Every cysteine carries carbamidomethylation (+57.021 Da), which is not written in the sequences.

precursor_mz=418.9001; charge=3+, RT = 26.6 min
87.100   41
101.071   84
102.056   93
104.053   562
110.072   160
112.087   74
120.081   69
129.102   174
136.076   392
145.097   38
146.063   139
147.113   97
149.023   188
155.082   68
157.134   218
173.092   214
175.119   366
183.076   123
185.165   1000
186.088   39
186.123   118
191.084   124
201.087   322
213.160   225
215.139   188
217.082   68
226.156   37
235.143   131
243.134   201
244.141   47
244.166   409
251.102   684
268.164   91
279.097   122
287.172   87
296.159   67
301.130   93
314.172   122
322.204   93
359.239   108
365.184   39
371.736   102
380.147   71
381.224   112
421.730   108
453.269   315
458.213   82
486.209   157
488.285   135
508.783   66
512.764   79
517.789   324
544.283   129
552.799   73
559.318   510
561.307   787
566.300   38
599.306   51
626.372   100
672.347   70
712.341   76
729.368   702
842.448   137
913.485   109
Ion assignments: 147.113 y1, 244.166 y2, 381.224 y3, 544.283 y4, 672.347 y5, 729.368 y6, 365.184 y6(2+), 842.448 y7, 421.730 y7(2+), 913.485 y8, 213.160 b2, 129.102 y1-H2O, 226.156 y2-H2O, 712.341 y6-NH3, 512.764 y9-H2O(2+), 185.165 a2, 296.159 internal IEA-H2O, 314.172 internal IEA, 486.209 internal GQYH, 101.071 immonium Q, 102.056 immonium E, 110.072 immonium H, 136.076 immonium Y
Match: VIEAIGQYHPK
Confidence: 99%
Mods: none; Molecular formula: C58H91N15O16; Mass error: +1.3 ppm; Bonds covered: 9 of 10; Protein match: Small ribosomal subunit protein bS16 (rpsP, Q0RDP2); Position in protein: 33-43

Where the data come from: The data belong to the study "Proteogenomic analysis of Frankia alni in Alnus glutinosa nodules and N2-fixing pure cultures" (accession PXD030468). The sample analysed here came from Frankia alni. Conditions of this sample: strain: ACN14a. Enzyme: trypsin. Acquisition instrument: Q Exactive HF.